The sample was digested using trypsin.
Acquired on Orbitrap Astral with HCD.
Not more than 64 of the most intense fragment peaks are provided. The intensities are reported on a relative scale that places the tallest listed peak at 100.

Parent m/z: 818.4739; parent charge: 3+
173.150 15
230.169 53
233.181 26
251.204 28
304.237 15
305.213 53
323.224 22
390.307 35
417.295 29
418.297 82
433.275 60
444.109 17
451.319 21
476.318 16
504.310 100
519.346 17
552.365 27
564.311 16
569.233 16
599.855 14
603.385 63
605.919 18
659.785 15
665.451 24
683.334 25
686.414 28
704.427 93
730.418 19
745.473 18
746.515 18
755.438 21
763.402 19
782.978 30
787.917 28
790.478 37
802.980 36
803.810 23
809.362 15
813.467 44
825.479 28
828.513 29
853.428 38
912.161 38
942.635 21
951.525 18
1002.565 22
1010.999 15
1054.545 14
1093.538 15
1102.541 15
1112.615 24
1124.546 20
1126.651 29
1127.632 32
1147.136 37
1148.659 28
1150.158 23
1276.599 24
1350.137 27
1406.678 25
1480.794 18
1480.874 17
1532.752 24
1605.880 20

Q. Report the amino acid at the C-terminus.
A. K (lysine).

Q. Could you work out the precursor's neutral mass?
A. Using (m/z − 1.00728) × 3, the mass is 2452.400 Da.

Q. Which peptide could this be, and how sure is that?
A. {"(tmtpro)-ITSEGGDGATK(tmtpro)YITK(tmtpro)": "firm"}

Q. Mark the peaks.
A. 451.319 -> y1 | 552.365 -> y2 | 665.451 -> y3 | 828.513 -> y4 | 745.473 -> y8^2 | 802.980 -> y9^2 | 418.297 -> b1 | 519.346 -> b2 | 951.525 -> b13^2 | 390.307 -> a1 | 305.213 -> intact tag

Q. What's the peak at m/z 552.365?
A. For m/z 552.365, the assignment is y2: the last 2 residues (TK), charge 1+.